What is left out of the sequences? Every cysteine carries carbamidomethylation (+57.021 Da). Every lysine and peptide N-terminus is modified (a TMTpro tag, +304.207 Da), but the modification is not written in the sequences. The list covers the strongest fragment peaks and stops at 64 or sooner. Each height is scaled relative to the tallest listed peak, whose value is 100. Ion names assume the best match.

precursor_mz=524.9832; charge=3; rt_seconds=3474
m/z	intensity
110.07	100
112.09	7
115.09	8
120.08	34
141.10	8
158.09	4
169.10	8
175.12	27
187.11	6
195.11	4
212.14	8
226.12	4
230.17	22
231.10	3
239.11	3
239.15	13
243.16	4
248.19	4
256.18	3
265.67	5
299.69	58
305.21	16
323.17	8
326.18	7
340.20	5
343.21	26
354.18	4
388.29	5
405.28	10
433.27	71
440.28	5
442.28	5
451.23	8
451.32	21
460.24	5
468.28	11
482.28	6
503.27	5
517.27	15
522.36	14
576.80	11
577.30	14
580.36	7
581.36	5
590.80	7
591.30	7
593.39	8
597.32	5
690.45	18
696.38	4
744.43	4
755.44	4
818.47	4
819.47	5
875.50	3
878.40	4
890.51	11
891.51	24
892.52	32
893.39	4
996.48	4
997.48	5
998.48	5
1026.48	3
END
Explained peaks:
  451.32 y1 +K
  522.36 y2 +A
  593.39 y3 +A
  690.45 y4 +P
  433.27 b1 +Q
  755.44 b4 +PPQ
  405.28 a1
  305.21 cleaved tag
Interpretation: QPPQQPAAK - very strong
Calculated mass: 1571.9281 Da
Mass error: -0.2 ppm
Matched intensity: 21%
Cleavages seen: 6 of 8
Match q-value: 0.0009
Source protein: Coiled-coil domain-containing protein 86 (CCDC86, Q9H6F5)
Position in protein: 351-359
Species: Homo sapiens
Observed mass: 1571.928 Da
Order not shown by the fragments: P2-Q4

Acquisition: This sample is of Homo sapiens origin. Digestion was done with trypsin. These are HCD spectra acquired on Orbitrap Exploris 480.